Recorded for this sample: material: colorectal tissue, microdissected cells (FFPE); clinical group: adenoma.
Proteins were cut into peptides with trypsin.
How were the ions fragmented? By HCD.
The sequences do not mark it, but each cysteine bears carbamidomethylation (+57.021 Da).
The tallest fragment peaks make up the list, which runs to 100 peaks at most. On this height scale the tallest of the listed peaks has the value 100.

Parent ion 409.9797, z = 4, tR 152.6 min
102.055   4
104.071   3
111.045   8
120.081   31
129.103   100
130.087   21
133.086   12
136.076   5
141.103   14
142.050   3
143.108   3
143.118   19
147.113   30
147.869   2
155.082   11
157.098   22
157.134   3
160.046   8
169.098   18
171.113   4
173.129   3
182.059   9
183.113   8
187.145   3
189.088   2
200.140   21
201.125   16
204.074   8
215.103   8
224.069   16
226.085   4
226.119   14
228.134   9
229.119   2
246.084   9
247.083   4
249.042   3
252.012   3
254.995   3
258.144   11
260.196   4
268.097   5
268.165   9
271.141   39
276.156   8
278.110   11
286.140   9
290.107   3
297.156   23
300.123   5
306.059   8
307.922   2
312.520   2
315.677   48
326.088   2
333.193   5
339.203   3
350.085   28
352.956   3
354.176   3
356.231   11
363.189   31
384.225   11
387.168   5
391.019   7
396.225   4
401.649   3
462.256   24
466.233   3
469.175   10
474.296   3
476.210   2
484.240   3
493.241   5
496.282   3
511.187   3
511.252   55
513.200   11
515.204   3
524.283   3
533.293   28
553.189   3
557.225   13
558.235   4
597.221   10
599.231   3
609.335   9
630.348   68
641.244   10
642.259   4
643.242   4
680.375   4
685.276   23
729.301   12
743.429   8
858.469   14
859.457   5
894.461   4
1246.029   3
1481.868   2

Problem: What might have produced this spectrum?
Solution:
1. GVNLPGAAVDLPAVSEK (99%)

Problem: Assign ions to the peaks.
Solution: 102.055 imm(E), 129.103 a2, 130.087 y1-NH3, 141.103 int PA-CO, 143.118 int AV-CO, 147.113 y1, 155.082 int PG, 157.098 b2, 169.098 int PA, 171.113 int AV, 200.140 int NL-CO, 201.125 int DL-CO, 215.103 int VD, 226.119 int PGA, 228.134 int NL, 229.119 int DL, 258.144 y2-H2O, 268.165 int LPG, 271.141 b3, 276.156 y2, 286.140 int AVD, 297.156 int PGAA, 315.677 y6++, 339.203 int LPGA, 356.231 a4, 363.189 y3, 384.225 b4, 396.225 int PGAAV, 462.256 y4, 484.240 int PAVSE, 511.252 int PGAAVD, 533.293 y5, 609.335 b7, 630.348 y6, 680.375 b8, 743.429 y7, 858.469 y8, 894.461 b10

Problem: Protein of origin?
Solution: Pyruvate kinase PKM (PKM, P14618), residues 208 to 224.